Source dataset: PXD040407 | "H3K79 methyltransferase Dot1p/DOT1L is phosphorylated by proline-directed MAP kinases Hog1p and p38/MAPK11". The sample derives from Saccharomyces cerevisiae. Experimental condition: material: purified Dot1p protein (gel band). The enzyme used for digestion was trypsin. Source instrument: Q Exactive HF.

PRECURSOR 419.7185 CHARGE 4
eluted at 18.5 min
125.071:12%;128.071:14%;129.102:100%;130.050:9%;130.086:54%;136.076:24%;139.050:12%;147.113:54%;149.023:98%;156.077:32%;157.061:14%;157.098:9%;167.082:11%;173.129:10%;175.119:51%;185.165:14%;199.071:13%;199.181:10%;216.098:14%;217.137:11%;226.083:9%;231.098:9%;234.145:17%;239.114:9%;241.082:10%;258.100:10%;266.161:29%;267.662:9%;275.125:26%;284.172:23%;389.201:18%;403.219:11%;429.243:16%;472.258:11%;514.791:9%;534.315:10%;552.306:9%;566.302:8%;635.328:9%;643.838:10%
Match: NEEELRKNELHHK, probability 0.90
PTMs: none
Chemical formula: C70H114N24O24
Theoretical neutral mass: 1674.8438 Da
Precursor error: +0.7 ppm
Share of listed intensity explained: 40%
Bond coverage: 4 of 12
Species: Saccharomyces cerevisiae
Observed mass: 1674.845 Da
Annotation:
125.071:12% = ?;128.071:14% = ?;129.102:100% = y1-18;130.050:9% = ?;130.086:54% = y1-17;136.076:24% = ?;139.050:12% = ?;147.113:54% = y1;149.023:98% = ?;156.077:32% = ?;157.061:14% = ?;157.098:9% = ?;167.082:11% = ?;173.129:10% = ?;175.119:51% = ?;185.165:14% = ?;199.071:13% = ?;199.181:10% = ?;216.098:14% = a2;217.137:11% = ?;226.083:9% = b2-18;231.098:9% = ?;234.145:17% = ?;239.114:9% = ?;241.082:10% = ?;258.100:10% = ?;266.161:29% = y2-18;267.662:9% = y4^2;275.125:26% = ?;284.172:23% = y2;389.201:18% = y6^2;403.219:11% = y3-18;429.243:16% = ?;472.258:11% = ?;514.791:9% = ?;534.315:10% = y4;552.306:9% = ?;566.302:8% = ?;635.328:9% = ?;643.838:10% = ?